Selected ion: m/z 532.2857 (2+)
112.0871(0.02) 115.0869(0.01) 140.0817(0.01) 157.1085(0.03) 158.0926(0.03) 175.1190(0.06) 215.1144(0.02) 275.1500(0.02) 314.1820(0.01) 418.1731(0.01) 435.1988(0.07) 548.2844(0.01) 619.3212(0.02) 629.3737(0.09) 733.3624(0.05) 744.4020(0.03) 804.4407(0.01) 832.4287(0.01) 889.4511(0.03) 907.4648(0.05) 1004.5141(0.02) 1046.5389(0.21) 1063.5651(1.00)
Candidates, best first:
  RYDLANVGR, 99%
Modified residues: none; Elemental formula: C45H74N16O14; Order not fixed by the main ion series: none
Explained peaks:
* 112.0871 = immonium R-17
* 157.1085 = y1-18
* 158.0926 = y1-17
* 175.1190 = y1
* 215.1144 = y2-17
* 314.1820 = y3-17
* 418.1731 = b3-17
* 435.1988 = b3
* 548.2844 = b4
* 619.3212 = b5
* 629.3737 = y6
* 733.3624 = b6
* 744.4020 = y7
* 804.4407 = a7
* 832.4287 = b7
* 889.4511 = b8
* 907.4648 = y8
* 1063.5651 = precursor

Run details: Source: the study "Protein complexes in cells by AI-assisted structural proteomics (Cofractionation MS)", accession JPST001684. Sample species: Bacillus subtilis subsp. subtilis str. 168. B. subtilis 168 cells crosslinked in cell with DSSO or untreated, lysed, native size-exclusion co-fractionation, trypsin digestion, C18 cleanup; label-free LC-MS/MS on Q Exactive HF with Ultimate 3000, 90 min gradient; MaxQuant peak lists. The sample: strain: 168. The digesting enzyme was trypsin.